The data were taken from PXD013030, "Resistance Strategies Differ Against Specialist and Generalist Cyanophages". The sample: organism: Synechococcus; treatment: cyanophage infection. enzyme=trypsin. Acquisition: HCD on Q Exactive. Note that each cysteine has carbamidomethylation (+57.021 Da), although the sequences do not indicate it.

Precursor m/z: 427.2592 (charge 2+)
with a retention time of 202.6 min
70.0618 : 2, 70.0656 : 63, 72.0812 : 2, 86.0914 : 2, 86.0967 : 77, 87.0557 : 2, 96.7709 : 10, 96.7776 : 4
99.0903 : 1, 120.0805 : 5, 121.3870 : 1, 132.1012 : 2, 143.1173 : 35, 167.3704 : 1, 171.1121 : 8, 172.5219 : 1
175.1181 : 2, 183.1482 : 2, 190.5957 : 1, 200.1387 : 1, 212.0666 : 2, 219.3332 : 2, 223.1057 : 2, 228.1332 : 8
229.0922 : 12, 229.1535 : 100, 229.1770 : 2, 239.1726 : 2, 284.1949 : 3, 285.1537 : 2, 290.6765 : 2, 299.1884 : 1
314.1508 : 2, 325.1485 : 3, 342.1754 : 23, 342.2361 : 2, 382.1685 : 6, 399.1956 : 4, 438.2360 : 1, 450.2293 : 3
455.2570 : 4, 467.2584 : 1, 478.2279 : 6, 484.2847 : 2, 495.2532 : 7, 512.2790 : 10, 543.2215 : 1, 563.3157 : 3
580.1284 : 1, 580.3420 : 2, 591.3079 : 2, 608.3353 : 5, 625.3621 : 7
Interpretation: GLINNLPL, probability 95%
PTMs: none
Formula: C39H68N10O11
Calculated monoisotopic mass: 852.5069 Da
Error: -3.6 ppm
Share of listed intensity explained: 82%
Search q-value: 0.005
Measured neutral mass: 852.504 Da
Specificity: one end was not made by the enzyme
Stretches of unproven order: G1-L2
Fragment ions: imm. P (70.0656); imm. L/I (86.0967); imm. N (87.0557); y1 (132.1012); a2 (143.1173); b2 (171.1121); int IN-CO (200.1387); int IN (228.1332); int NN (229.0922); y2 (229.1535); b3 (284.1949); int INN (342.1754); y3 (342.2361); int LINN (455.2570); a5 (484.2847); b5-NH3 (495.2532); b5 (512.2790); b6-NH3 (608.3353); b6 (625.3621)